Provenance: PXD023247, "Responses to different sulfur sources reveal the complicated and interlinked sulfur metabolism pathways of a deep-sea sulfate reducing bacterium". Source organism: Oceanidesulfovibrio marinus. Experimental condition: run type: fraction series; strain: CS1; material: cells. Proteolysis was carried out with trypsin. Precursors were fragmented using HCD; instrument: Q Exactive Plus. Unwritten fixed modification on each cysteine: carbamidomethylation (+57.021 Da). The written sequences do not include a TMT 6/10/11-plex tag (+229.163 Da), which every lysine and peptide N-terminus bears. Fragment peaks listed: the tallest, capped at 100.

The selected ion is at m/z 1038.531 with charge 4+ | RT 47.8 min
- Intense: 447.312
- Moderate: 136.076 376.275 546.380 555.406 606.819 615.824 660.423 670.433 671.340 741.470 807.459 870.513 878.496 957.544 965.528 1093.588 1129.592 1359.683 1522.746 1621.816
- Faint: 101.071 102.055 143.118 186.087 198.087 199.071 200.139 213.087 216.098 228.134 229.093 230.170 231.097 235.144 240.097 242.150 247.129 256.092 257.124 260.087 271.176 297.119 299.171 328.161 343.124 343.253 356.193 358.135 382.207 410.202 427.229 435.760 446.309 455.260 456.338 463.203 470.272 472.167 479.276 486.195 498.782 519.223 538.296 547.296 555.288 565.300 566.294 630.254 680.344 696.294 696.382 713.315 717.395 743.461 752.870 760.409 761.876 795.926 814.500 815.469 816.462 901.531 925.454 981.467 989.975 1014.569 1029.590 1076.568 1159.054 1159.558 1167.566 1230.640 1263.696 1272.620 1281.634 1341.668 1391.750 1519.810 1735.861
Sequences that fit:
* LLVDAESGDTEYVNNEQNLNLAQGAGIQSAM(+15.99)NVAK, almost certain, 99%
Modifications: oxidation on M31; Elemental formula: C170[13C]8H290N46[15N]2O63S; Theoretical neutral mass: 4150.0894 Da; Explained intensity: 74%; Bond coverage: 26 of 34; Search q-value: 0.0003; From protein: Dinitrogenase iron-molybdenum cofactor biosynthesis protein (DQK91_17270, A0A6P1ZC03); Position in protein: 27-61; Precursor neutral mass: 4150.095 Da; Stretches of unproven order: N15-L21, G24-A25, G26-I27
Assignments:
447.312,y2
376.275,y1
136.076,Imm-Y
870.513,b6
965.528,y7
1359.683,b11
660.423,y4
1093.588,y8
546.380,y3
807.459,y5
670.433,b4
555.406,b3
1129.592,b9
878.496,y6
1522.746,b12
741.470,b5
957.544,b7
1621.816,b13
1263.696,y10
1391.750,y12
228.134,internal-NL
299.171,internal-NLA
901.531,y7-CH4SO
743.461,y5-CH4SO
1029.590,y8-CH4SO
230.170,intact tag
456.338,b2
1230.640,b10
358.135,internal-NNE
260.087,internal-SGD
427.229,internal-NLAQ
538.296,y8-H2O²⁺
229.093,internal-NN
1076.568,y8-NH3
343.253,b1
231.097,internal-TE
257.124,internal-AQG
814.500,y6-CH4SO
547.296,y8²⁺
101.071,Imm-Q
760.409,y13²⁺
696.382,y12²⁺
486.195,internal-NNEQ
1014.569,b8
102.055,Imm-E
1519.810,y13
1341.668,b11-H2O
216.098,internal-QS
213.087,internal-TE-H2O
795.926,y14²⁺
242.150,internal-IQ
1735.861,b14
328.161,internal-VNN
200.139,internal-NL-CO
186.087,internal-QG
455.260,internal-NLNL
198.087,internal-QS-H2O
356.193,internal-QNL